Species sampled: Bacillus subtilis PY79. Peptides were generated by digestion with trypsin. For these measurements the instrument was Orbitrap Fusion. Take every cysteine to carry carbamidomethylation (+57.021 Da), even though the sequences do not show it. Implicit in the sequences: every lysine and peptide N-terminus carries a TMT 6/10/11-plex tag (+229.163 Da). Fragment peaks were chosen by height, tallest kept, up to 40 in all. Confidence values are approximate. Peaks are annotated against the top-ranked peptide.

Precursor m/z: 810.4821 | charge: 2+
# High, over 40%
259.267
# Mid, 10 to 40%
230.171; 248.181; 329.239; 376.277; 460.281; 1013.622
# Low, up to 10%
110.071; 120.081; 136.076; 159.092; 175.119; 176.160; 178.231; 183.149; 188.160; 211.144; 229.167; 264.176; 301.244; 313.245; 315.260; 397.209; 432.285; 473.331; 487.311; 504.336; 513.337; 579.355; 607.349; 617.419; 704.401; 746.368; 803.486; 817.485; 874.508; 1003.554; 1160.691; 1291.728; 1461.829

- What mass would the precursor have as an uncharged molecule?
  The expression (m/z − 1.00728) × 2 evaluates to 1618.950 Da.

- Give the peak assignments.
    376.277 y1 +K
  504.336 y2 +Q
  617.419 y3 +L
  803.486 y5 +GE
  1013.622 y7 +PI
  1160.691 y8 +F
  1291.728 y9 +M
  329.239 b1 +V
  460.281 b2 +M
  607.349 b3 +F
  704.401 b4 +P
  817.485 b5 +I
  874.508 b6 +G
  1003.554 b7 +E
  487.311 y2-NH3
  301.244 a1
  432.285 a2
  579.355 a3
  397.209 internal PIGE
  120.081 imm F
  230.171 cleaved tag

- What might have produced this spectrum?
  VMFPIGELQK, 99%